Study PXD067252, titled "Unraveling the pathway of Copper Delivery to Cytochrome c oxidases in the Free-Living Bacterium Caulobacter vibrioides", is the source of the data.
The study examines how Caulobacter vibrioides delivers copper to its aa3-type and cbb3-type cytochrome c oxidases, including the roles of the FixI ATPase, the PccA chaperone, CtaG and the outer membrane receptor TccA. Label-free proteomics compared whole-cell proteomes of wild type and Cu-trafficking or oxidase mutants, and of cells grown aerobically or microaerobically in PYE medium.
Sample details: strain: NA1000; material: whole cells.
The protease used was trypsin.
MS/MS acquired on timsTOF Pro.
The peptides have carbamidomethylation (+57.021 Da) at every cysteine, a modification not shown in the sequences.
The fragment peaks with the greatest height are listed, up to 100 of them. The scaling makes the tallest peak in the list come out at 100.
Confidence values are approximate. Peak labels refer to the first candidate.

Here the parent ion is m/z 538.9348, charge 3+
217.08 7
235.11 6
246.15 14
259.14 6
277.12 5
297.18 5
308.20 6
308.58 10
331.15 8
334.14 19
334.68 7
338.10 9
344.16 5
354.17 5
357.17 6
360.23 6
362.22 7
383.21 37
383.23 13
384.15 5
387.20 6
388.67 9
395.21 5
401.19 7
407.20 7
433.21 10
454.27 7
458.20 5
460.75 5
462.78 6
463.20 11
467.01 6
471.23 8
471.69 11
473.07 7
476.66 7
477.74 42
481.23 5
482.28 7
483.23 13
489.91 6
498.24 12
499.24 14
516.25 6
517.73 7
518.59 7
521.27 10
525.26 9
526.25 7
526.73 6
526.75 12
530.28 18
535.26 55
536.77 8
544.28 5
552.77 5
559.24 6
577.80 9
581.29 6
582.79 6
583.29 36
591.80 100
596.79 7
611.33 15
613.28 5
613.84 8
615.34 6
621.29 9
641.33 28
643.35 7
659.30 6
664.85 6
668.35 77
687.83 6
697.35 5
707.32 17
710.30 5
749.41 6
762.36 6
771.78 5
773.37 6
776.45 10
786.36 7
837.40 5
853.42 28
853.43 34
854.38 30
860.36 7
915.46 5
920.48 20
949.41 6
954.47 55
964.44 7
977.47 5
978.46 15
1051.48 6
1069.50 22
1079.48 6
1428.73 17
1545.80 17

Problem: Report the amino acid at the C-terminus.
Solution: Arginine, written R.

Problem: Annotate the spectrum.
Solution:
y2 +AR: 246.15
y3 +H: 383.21
y4 +D: 498.24
y5 +L: 611.33
y6 +G: 668.35
y6^2: 334.68
y8 +GQ: 853.42
y9 +T: 954.47
y9^2: 477.74
y10 +D: 1069.50
y10^2: 535.26
y11^2 +I: 591.80
y12^2 +V: 641.33
y13 +F: 1428.73
b3 +ADF: 334.14
b4 +V: 433.21
b7 +IDT: 762.36
y10-H2O: 1051.48
y10-H2O^2: 526.25
y10-NH3^2: 526.73
y11-H2O^2: 582.79
y11-NH3^2: 583.29
int TGQG: 344.16
int FVI: 360.23

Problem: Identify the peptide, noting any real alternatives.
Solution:
1. ADFVIDTGQGLDHAR 99%

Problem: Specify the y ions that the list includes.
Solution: y2, y3, y4, y5, y6, y8, y9, y10, y11, y12 and y13.

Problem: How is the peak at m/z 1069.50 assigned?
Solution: The ion observed at m/z 1069.50 is y10. It represents the last 10 residues (DTGQGLDHAR), charge 1+.

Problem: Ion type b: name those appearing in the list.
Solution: b3, b4 and b7.